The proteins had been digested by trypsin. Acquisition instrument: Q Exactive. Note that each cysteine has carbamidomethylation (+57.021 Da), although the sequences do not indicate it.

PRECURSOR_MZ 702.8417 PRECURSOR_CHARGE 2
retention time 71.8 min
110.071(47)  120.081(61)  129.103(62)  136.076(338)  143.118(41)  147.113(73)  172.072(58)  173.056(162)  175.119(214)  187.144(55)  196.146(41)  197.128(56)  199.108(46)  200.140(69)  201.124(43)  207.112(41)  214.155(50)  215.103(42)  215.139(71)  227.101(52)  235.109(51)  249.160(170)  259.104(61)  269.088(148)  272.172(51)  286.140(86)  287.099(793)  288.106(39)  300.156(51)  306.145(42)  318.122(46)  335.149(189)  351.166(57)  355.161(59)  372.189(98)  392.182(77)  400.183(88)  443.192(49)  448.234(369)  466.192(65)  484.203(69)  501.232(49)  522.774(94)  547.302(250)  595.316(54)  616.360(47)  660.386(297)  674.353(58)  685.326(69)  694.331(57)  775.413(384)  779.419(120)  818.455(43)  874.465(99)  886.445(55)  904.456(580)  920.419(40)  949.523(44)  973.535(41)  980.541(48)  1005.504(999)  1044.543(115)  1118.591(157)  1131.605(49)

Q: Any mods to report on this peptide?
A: None.

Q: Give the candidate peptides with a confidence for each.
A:
  DGNLTEDLVLCR (confidence 99%)

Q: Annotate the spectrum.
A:
172.072	int GN
173.056	b2
175.119	y1
187.144	int LT-CO
197.128	int LT-H2O
215.139	int LT
259.104	a3
269.088	b3-H2O
287.099	b3
318.122	y2-NH3
335.149	y2
372.189	a4
400.183	b4
448.234	y3
484.203	b5-NH3
501.232	b5
547.302	y4
660.386	y5
694.331	prec-NH3 2+
775.413	y6
886.445	y7-H2O
904.456	y7
1005.504	y8
1118.591	y9

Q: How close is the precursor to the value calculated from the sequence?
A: A theoretical m/z of 702.8430 puts the error at -1.9 ppm.